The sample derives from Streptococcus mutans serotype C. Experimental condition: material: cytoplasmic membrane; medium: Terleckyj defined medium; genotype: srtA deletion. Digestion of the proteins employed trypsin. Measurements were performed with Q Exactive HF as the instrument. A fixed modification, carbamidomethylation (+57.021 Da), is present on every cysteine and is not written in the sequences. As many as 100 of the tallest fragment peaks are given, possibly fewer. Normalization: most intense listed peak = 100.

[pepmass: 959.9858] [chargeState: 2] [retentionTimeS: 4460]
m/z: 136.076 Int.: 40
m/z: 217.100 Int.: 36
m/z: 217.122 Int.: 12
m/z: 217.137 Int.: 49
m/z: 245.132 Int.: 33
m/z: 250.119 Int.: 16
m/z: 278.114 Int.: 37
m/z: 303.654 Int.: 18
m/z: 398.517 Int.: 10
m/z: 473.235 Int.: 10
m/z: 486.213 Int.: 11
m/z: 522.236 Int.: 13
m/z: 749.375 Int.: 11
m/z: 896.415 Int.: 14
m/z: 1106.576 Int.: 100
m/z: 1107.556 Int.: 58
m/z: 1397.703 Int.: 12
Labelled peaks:
1106.576,y_10
217.137,a_2
136.076,immonium Y
278.114,int(YN)
245.132,b_2
250.119,int(YN-CO)
522.236,b_4
749.375,y_7
Interpretation: MLYNYKPIFDATSVEK (prob. 90%)
Calculated monoisotopic mass: 1917.9546 Da
Error: +1.3 ppm
Explained intensity: 63%
Backbone bonds with an ion: 4 of 15
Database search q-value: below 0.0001
Source protein: Glutamyl-tRNA(Gln) amidotransferase subunit A (gatA, Q8DSG5)
Protein positions: 93-108
Species: Streptococcus mutans
Observed mass: 1917.957 Da